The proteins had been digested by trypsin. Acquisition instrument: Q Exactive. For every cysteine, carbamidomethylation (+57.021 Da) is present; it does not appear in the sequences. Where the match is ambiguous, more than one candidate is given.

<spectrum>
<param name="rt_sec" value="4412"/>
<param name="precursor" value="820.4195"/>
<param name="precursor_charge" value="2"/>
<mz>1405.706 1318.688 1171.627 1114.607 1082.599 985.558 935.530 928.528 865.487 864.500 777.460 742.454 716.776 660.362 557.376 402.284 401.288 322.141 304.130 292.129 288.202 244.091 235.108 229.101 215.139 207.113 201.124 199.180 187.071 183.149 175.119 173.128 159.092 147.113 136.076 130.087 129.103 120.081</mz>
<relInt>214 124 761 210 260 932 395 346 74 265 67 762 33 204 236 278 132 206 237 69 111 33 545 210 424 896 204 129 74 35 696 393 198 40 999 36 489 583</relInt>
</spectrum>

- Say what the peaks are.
  175.119 [y1], 288.202 [y2], 401.288 [y3], 557.376 [y5], 742.454 [y7], 928.528 [y8], 985.558 [y9], 1114.607 [y10], 1171.627 [y11], 1318.688 [y12], 1405.706 [y13], 235.108 [b2], 322.141 [b3], 304.130 [b3-H2O], 207.113 [a2], 187.071 [int. GE], 244.091 [int. GEG], 292.129 [int. SFG], 120.081 [F immonium], 136.076 [Y immonium], 159.092 [W immonium]

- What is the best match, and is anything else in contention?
  #1 AYSFGEGWGQGVILR (good)

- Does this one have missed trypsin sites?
  No.